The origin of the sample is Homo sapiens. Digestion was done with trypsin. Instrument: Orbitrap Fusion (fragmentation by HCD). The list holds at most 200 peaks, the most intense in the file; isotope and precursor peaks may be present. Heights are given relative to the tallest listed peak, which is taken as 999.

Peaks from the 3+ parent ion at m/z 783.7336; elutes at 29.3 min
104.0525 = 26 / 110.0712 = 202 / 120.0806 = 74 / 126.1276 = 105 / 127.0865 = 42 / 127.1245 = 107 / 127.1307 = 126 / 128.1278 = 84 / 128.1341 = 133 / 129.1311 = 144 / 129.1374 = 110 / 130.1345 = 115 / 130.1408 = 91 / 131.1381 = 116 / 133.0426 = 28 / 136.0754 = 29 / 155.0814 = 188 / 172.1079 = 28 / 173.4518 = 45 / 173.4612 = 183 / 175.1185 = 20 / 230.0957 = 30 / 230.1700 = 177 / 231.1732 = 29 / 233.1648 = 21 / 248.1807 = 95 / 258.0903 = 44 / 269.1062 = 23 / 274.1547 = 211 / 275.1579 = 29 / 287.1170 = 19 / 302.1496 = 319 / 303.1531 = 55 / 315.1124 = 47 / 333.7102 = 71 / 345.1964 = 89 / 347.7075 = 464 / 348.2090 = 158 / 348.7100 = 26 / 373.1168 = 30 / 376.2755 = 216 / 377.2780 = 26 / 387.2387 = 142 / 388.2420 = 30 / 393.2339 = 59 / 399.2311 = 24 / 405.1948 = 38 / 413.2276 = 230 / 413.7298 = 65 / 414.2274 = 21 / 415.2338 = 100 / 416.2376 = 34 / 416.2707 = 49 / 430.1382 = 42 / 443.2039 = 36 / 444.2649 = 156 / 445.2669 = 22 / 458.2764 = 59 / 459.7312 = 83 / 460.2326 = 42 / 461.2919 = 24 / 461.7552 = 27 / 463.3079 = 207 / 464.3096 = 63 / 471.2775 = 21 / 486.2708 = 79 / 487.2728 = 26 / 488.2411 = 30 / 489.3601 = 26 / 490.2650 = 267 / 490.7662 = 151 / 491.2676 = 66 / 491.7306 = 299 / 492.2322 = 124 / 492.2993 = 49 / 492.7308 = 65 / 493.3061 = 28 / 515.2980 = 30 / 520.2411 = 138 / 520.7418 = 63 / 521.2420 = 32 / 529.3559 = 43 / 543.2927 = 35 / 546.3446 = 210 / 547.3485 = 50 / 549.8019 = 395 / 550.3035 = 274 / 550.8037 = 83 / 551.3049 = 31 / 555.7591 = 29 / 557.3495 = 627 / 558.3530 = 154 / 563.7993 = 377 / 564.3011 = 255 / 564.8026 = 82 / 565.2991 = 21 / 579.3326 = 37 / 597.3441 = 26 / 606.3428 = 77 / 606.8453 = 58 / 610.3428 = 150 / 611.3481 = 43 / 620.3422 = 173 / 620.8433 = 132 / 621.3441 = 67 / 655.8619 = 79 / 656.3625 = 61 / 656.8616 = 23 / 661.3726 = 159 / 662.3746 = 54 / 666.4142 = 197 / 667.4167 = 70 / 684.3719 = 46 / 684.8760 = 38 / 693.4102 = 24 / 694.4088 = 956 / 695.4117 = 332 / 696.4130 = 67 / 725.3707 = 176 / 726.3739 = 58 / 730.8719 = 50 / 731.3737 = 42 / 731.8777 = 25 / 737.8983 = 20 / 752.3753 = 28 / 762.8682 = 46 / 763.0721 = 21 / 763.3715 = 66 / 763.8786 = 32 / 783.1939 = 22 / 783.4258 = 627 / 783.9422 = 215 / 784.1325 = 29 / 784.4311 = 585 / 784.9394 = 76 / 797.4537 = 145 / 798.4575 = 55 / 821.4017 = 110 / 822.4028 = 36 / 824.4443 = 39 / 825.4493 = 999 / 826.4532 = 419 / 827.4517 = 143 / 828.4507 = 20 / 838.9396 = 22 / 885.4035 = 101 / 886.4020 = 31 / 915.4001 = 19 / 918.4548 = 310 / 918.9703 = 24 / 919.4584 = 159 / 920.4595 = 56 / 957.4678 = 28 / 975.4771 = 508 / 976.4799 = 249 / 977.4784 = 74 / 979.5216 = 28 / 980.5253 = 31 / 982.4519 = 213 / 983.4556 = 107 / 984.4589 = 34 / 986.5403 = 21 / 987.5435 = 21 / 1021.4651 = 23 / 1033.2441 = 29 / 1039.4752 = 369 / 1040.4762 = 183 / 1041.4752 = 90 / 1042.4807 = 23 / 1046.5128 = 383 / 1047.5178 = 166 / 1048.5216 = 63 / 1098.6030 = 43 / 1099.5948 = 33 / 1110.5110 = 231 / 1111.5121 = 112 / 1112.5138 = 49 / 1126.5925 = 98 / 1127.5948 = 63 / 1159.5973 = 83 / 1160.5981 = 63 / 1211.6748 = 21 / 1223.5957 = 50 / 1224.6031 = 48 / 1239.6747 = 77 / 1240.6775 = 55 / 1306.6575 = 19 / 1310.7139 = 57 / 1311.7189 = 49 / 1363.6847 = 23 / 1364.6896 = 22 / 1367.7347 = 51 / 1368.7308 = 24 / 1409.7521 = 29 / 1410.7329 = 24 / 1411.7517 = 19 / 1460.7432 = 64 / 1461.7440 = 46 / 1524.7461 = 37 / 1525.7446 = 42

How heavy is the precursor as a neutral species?
With 1.00728 as the proton mass, (m/z − 1.00728) × 3 = 2348.179 Da.

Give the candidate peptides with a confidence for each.
[TMT6plex]-DVLHMPGFLAGPC[Carbamidomethyl]DM[Oxidation]SK[TMT6plex] [0.99]

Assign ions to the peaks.
376.2755 (y1 +K[TMT6plex]); 463.3079 (y2 +S); 610.3428 (y3 +M[Oxidation]); 725.3707 (y4 +D); 885.4035 (y5 +C[Carbamidomethyl]); 443.2039 (y5 2+); 982.4519 (y6 +P); 491.7306 (y6 2+); 1039.4752 (y7 +G); 520.2411 (y7 2+); 1110.5110 (y8 +A); 555.7591 (y8 2+); 1223.5957 (y9 +L); 1524.7461 (y12 +PGF); 762.8682 (y12 2+); 345.1964 (b1 +[TMT6plex]-D); 444.2649 (b2 +V); 557.3495 (b3 +L); 694.4088 (b4 +H); 347.7075 (b4 2+); 825.4493 (b5 +M); 413.2276 (b5 2+); 461.7552 (b6 2+ +P); 979.5216 (b7 +G); 490.2650 (b7 2+); 1126.5925 (b8 +F); 563.7993 (b8 2+); 1239.6747 (b9 +L); 620.3422 (b9 2+); 1310.7139 (b10 +A); 655.8619 (b10 2+); 1367.7347 (b11 +G); 684.3719 (b11 2+); 546.3446 (y3-CH4SO); 661.3726 (y4-CH4SO); 821.4017 (y5-CH4SO); 918.4548 (y6-CH4SO); 459.7312 (y6-CH4SO 2+); 975.4771 (y7-CH4SO); 1021.4651 (y7-H2O); 488.2411 (y7-CH4SO 2+); 1046.5128 (y8-CH4SO); 1159.5973 (y9-CH4SO); 1306.6575 (y10-CH4SO); 1363.6847 (y11-CH4SO); 1460.7432 (y12-CH4SO); 730.8719 (y12-CH4SO 2+); 416.2707 (a2); 529.3559 (a3); 666.4142 (a4); 797.4537 (a5); 1098.6030 (a8); 1211.6748 (a9); 127.0865 (internal PG-CO); 155.0814 (internal PG); 230.0957 (internal PC[Carbamidomethyl]-CO); 258.0903 (internal PC[Carbamidomethyl]); 269.1062 (internal HM); 302.1496 (internal PGF); 315.1124 (internal GPC[Carbamidomethyl]); 373.1168 (internal PC[Carbamidomethyl]D); 415.2338 (internal PGFL); 430.1382 (internal GPC[Carbamidomethyl]D); 486.2708 (internal PGFLA); 543.2927 (internal PGFLAG); 104.0525 (imm. M); 110.0712 (imm. H); 120.0806 (imm. F); 133.0426 (imm. C(cam)); 230.1700 (tag ion); 126.1276 (reporter ion); 127.1245 (reporter ion); 127.1307 (reporter ion); 128.1278 (reporter ion); 128.1341 (reporter ion); 129.1311 (reporter ion); 129.1374 (reporter ion); 130.1345 (reporter ion); 130.1408 (reporter ion); 131.1381 (reporter ion); 231.1732 (tag ion M+1); 303.1531 (internal PGF M+1); 348.2090 (b4 2+ M+1); 348.7100 (b4 2+ M+2); 377.2780 (y1 M+1); 413.7298 (b5 2+ M+1); 414.2274 (b5 2+ M+2); 416.2376 (internal PGFL M+1); 445.2669 (b2 M+1); 460.2326 (y6-CH4SO 2+ M+1); 464.3096 (y2 M+1); 487.2728 (internal PGFLA M+1); 490.7662 (b7 2+ M+1); 491.2676 (b7 2+ M+2); 492.2322 (y6 2+ M+1); 492.7308 (y6 2+ M+2); 520.7418 (y7 2+ M+1); 521.2420 (y7 2+ M+2); 547.3485 (y3-CH4SO M+1); 558.3530 (b3 M+1); 564.3011 (b8 2+ M+1); 564.8026 (b8 2+ M+2); 565.2991 (b8 2+ M+3); 611.3481 (y3 M+1); 620.8433 (b9 2+ M+1); 621.3441 (b9 2+ M+2); 656.3625 (b10 2+ M+1); 656.8616 (b10 2+ M+2); 662.3746 (y4-CH4SO M+1); 667.4167 (a4 M+1); 684.8760 (b11 2+ M+1); 695.4117 (b4 M+1); 696.4130 (b4 M+2); 726.3739 (y4 M+1); 731.3737 (y12-CH4SO 2+ M+1); 731.8777 (y12-CH4SO 2+ M+2); 763.3715 (y12 2+ M+1); 763.8786 (y12 2+ M+2); 798.4575 (a5 M+1); 822.4028 (y5-CH4SO M+1); 826.4532 (b5 M+1); 827.4517 (b5 M+2); 828.4507 (b5 M+3); 886.4020 (y5 M+1); 919.4584 (y6-CH4SO M+1); 920.4595 (y6-CH4SO M+2); 976.4799 (y7-CH4SO M+1); 977.4784 (y7-CH4SO M+2); 980.5253 (b7 M+1); 983.4556 (y6 M+1); 984.4589 (y6 M+2); 1040.4762 (y7 M+1); 1041.4752 (y7 M+2); 1042.4807 (y7 M+3); 1047.5178 (y8-CH4SO M+1); 1048.5216 (y8-CH4SO M+2); 1111.5121 (y8 M+1); 1112.5138 (y8 M+2); 1127.5948 (b8 M+1); 1160.5981 (y9-CH4SO M+1); 1224.6031 (y9 M+1); 1240.6775 (b9 M+1); 1311.7189 (b10 M+1); 1364.6896 (y11-CH4SO M+1); 1368.7308 (b11 M+1); 1461.7440 (y12-CH4SO M+1); 1525.7446 (y12 M+1)

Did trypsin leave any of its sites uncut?
The peptide contains none.

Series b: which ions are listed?
b1, b2, b3, b4, b5, b6, b7, b8, b9, b10 and b11.

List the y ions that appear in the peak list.
y1, y2, y3, y4, y5, y6, y7, y8, y9 and y12.

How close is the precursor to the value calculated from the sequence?
Referenced to the computed m/z of 783.7317, the error is +2.4 ppm.